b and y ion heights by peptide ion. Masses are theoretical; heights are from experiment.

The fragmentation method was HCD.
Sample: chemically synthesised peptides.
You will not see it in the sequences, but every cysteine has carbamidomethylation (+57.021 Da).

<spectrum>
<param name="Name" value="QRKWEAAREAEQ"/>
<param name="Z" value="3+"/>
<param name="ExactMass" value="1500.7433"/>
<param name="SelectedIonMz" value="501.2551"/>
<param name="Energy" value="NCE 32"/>
<mz>678.344 613.823 774.374 147.076 703.337 578.305 413.262 400.214 903.417 300.174 364.696 513.783 687.350 285.167 599.341 728.384 632.300</mz>
<intensity>100.0 18.0 12.0 7.0 7.0 6.0 5.0 4.0 4.0 3.0 3.0 3.0 3.0 2.0 2.0 2.0 1.0</intensity>
<annotation>"b(11)(2+)" "b(10)(2+)" "y(7)" "y(1)" "y(6)" "b(9)(2+)" "b(3)" "b(6)(2+)" "y(8)" "b(4)(2+)" "b(5)(2+)" "b(8)(2+)" "y(11)(2+)" "b(2)" "b(4)" "b(5)" "y(5)"</annotation>
</spectrum>

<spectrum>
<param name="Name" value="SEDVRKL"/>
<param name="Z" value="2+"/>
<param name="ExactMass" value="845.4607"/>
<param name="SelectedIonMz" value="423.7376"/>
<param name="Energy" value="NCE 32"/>
<mz>630.393 515.366 217.082 759.436 416.298 315.700 332.109 380.222 715.373 260.197 132.102 258.187 358.190 587.278</mz>
<intensity>100.0 50.0 27.0 13.0 12.0 9.0 9.0 8.0 5.0 4.0 3.0 3.0 3.0 3.0</intensity>
<annotation>"y(5)" "y(4)" "b(2)" "y(6)" "y(3)" "y(5)(2+)" "b(3)" "y(6)(2+)" "b(6)" "y(2)" "y(1)" "y(4)(2+)" "b(6)(2+)" "b(5)"</annotation>
</spectrum>

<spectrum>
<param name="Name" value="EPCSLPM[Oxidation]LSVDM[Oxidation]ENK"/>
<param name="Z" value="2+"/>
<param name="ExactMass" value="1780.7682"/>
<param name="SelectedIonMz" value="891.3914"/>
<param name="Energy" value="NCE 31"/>
<mz>1195.533 598.270 838.361 652.261 951.445 537.234 587.249 751.329 1098.481 261.156 387.133 474.165 1395.649 1308.617 826.870 147.113 227.103 390.198 654.812 944.422</mz>
<intensity>100.0 38.7 23.7 17.2 16.1 14.0 9.7 9.7 7.5 6.5 6.5 6.5 6.5 5.4 4.3 3.2 3.2 3.2 2.1 1.1</intensity>
<annotation>"y(10)" "y(10)(2+)" "y(7)" "y(5)" "y(8)" "y(4)" "b(5)" "y(6)" "y(9)" "y(2)" "b(3)" "b(4)" "y(12)" "y(11)" "y(14)(2+)" "y(1)" "b(2)" "y(3)" "y(11)(2+)" "b(8)"</annotation>
</spectrum>

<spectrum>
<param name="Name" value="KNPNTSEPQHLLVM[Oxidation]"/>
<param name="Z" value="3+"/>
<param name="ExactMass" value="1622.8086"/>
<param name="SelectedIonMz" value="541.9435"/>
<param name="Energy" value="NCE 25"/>
<mz>729.889 166.053 680.354 623.812 427.234 265.122 853.460 567.270 771.363 555.289 642.321 243.145 321.664 454.241 378.206 628.349 982.503 996.474 535.271 691.343</mz>
<intensity>100.0 95.0 84.0 41.0 29.0 28.0 28.0 15.0 14.0 9.0 6.0 4.0 3.0 3.0 2.0 2.0 2.0 2.0 1.0 1.0</intensity>
<annotation>"b(13)(2+)" "y(1)" "b(12)(2+)" "b(11)(2+)" "y(7)(2+)" "y(2)" "y(7)" "b(10)(2+)" "b(7)" "b(5)" "b(6)" "b(2)" "b(6)(2+)" "b(4)" "y(3)" "y(5)" "y(8)" "b(9)" "y(9)(2+)" "y(12)(2+)"</annotation>
</spectrum>

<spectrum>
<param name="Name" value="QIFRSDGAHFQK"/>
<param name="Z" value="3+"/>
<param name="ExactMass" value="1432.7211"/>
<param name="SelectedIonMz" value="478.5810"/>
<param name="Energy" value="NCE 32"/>
<mz>147.113 596.797 422.240 280.153 344.182 653.339 559.299 580.286 275.171 875.437 687.357 747.378 523.262 506.752 889.416 632.352 644.315 242.150 804.400 630.336</mz>
<intensity>100.0 74.3 61.4 47.1 44.3 35.7 31.4 31.4 24.3 22.9 21.4 20.0 18.6 14.3 11.4 10.0 8.6 7.1 7.1 5.7</intensity>
<annotation>"y(1)" "y(10)(2+)" "y(3)" "y(4)(2+)" "y(6)(2+)" "y(11)(2+)" "y(4)" "b(10)(2+)" "y(2)" "b(8)" "y(6)" "b(6)" "y(9)(2+)" "b(9)(2+)" "y(8)" "b(5)" "b(11)(2+)" "b(2)" "b(7)" "y(5)"</annotation>
</spectrum>

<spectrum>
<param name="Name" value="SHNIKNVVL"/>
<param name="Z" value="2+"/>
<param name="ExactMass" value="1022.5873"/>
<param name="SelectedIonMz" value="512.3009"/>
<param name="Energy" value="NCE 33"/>
<mz>225.098 397.219 793.432 452.225 339.141 231.170 580.320 694.363 347.685 132.102 446.754 799.504 572.377 892.500 468.785 685.461</mz>
<intensity>100.0 56.0 50.0 36.0 29.0 21.0 20.0 20.0 15.0 13.0 13.0 9.0 7.0 7.0 4.0 2.0</intensity>
<annotation>"b(2)" "b(7)(2+)" "b(7)" "b(4)" "b(3)" "y(2)" "b(5)" "b(6)" "b(6)(2+)" "y(1)" "b(8)(2+)" "y(7)" "y(5)" "b(8)" "y(8)(2+)" "y(6)"</annotation>
</spectrum>

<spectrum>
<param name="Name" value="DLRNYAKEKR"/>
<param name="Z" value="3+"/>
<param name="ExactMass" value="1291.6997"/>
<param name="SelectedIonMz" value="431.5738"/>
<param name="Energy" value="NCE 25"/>
<mz>560.352 303.214 733.363 175.119 495.754 559.801 662.326 280.679 499.262 316.198 532.802 631.389 331.666 367.185 397.730 454.751</mz>
<intensity>100.0 66.7 66.7 58.4 58.4 50.0 50.0 33.3 33.3 16.7 16.7 16.7 8.3 8.3 8.3 8.3</intensity>
<annotation>"y(4)" "y(2)" "b(6)" "y(1)" "b(8)(2+)" "b(9)(2+)" "b(5)" "y(4)(2+)" "b(4)" "y(5)(2+)" "y(8)(2+)" "y(5)" "b(5)(2+)" "b(6)(2+)" "y(6)(2+)" "y(7)(2+)"</annotation>
</spectrum>

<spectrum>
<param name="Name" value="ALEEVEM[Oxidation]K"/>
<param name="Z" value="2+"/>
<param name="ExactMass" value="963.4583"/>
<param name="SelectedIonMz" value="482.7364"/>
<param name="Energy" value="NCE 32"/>
<mz>185.128 780.344 294.148 651.302 522.259 423.191 314.171 147.113 447.218 261.633 443.214 893.428</mz>
<intensity>100.0 95.0 57.0 46.0 40.0 32.0 9.0 8.0 6.0 5.0 4.0 4.0</intensity>
<annotation>"b(2)" "y(6)" "y(2)" "y(5)" "y(4)" "y(3)" "b(3)" "y(1)" "y(7)(2+)" "y(4)(2+)" "b(4)" "y(7)"</annotation>
</spectrum>

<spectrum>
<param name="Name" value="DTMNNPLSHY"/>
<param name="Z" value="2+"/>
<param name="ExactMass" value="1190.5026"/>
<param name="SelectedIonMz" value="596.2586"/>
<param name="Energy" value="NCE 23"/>
<mz>616.309 844.395 488.221 730.352 975.435 217.082 576.208 406.172 462.165 319.140 348.122 538.745 182.081 519.256 786.345 505.722 1010.436 422.701 673.261 873.377</mz>
<intensity>100.0 74.0 48.0 45.0 43.0 32.0 29.0 28.0 13.0 11.0 7.0 7.0 6.0 6.0 6.0 3.0 3.0 2.0 2.0 2.0</intensity>
<annotation>"y(5)" "y(7)" "y(8)(2+)" "y(6)" "y(8)" "b(2)" "b(5)" "y(3)" "b(4)" "y(2)" "b(3)" "y(9)(2+)" "y(1)" "y(4)" "b(7)" "b(9)(2+)" "b(9)" "y(7)(2+)" "b(6)" "b(8)"</annotation>
</spectrum>

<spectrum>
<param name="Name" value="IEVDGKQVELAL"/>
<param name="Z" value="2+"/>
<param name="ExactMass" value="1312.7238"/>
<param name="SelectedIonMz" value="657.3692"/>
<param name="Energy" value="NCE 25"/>
<mz>243.134 998.515 556.303 1071.604 203.139 499.761 1111.599 591.822 869.473 972.536 342.202 132.102 770.404 1182.636 857.509 316.223 457.229 536.306 1200.647 435.240 445.266 642.346 672.393 600.827</mz>
<intensity>100.0 83.0 74.0 61.0 58.0 58.0 58.0 49.0 41.0 29.0 19.0 17.0 17.0 17.0 12.0 11.0 9.0 8.0 8.0 6.0 5.0 4.0 3.0 2.0</intensity>
<annotation>"b(2)" "b(9)" "b(10)(2+)" "y(10)" "y(2)" "b(9)(2+)" "b(10)" "b(11)(2+)" "b(8)" "y(9)" "b(3)" "y(1)" "b(7)" "b(11)" "y(8)" "y(3)" "b(4)" "y(10)(2+)" "y(11)" "b(8)(2+)" "y(4)" "b(6)" "y(6)" "y(11)(2+)"</annotation>
</spectrum>

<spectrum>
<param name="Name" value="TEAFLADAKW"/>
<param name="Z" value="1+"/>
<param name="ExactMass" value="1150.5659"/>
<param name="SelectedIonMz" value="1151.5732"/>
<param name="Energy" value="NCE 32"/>
<mz>302.135 449.203 333.192 231.098 590.293 404.229 562.287 748.351 519.256 703.377 633.324 921.483 819.388 850.446</mz>
<intensity>100.0 59.0 39.0 32.0 31.0 28.0 23.0 23.0 21.0 19.0 16.0 16.0 15.0 10.0</intensity>
<annotation>"b(3)" "b(4)" "y(2)" "b(2)" "y(5)" "y(3)" "b(5)" "b(7)" "y(4)" "y(6)" "b(6)" "y(8)" "b(8)" "y(7)"</annotation>
</spectrum>

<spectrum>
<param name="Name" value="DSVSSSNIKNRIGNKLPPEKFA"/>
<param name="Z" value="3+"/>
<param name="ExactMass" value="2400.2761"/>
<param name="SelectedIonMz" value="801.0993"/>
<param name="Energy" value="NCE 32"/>
<mz>688.366 800.924 1050.582 203.066 237.123 1007.066 365.218 857.466 963.550 1019.040 302.135 1083.087 920.034 1100.116 389.167 594.802 591.314 905.992 954.518</mz>
<intensity>100.0 84.0 58.0 36.0 35.0 27.0 21.0 21.0 21.0 19.0 15.0 15.0 14.0 14.0 13.0 13.0 11.0 10.0 10.0</intensity>
<annotation>"y(6)" "b(15)(2+)" "y(19)(2+)" "b(2)" "y(2)" "y(18)(2+)" "y(3)" "b(16)(2+)" "y(17)(2+)" "b(19)(2+)" "b(3)" "b(20)(2+)" "y(16)(2+)" "y(20)(2+)" "b(4)" "b(11)(2+)" "y(5)" "b(17)(2+)" "b(18)(2+)"</annotation>
</spectrum>

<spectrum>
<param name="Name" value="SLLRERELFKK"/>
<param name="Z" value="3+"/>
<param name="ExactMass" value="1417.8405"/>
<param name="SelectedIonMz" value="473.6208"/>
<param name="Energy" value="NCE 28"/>
<mz>636.875 147.113 572.827 499.293 442.751 201.123 378.230 599.351 609.870 410.756</mz>
<intensity>100.0 15.0 14.0 4.0 3.0 2.0 2.0 2.0 2.0 1.0</intensity>
<annotation>"b(10)(2+)" "y(1)" "b(9)(2+)" "b(8)(2+)" "b(7)(2+)" "b(2)" "b(6)(2+)" "b(5)" "y(9)(2+)" "y(6)(2+)"</annotation>
</spectrum>

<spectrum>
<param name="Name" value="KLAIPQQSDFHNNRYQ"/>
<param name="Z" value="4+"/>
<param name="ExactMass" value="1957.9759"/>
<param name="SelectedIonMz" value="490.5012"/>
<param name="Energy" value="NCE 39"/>
<mz>426.307 694.327 416.196 831.386 147.076 313.223 580.284 489.731 590.760 523.360 466.241 978.454 310.140 242.186 547.244 651.419 1093.481 1180.513 654.789 262.184</mz>
<intensity>100.0 82.0 50.0 28.0 27.0 27.0 26.0 24.0 17.0 11.0 9.0 9.0 8.0 7.0 6.0 5.0 4.0 4.0 2.0 1.0</intensity>
<annotation>"b(4)" "y(5)" "y(6)(2+)" "y(6)" "y(1)" "b(3)" "y(4)" "y(7)(2+)" "y(9)(2+)" "b(5)" "y(3)" "y(7)" "y(2)" "b(2)" "y(8)(2+)" "b(6)" "y(8)" "y(9)" "y(10)(2+)" "b(5)(2+)"</annotation>
</spectrum>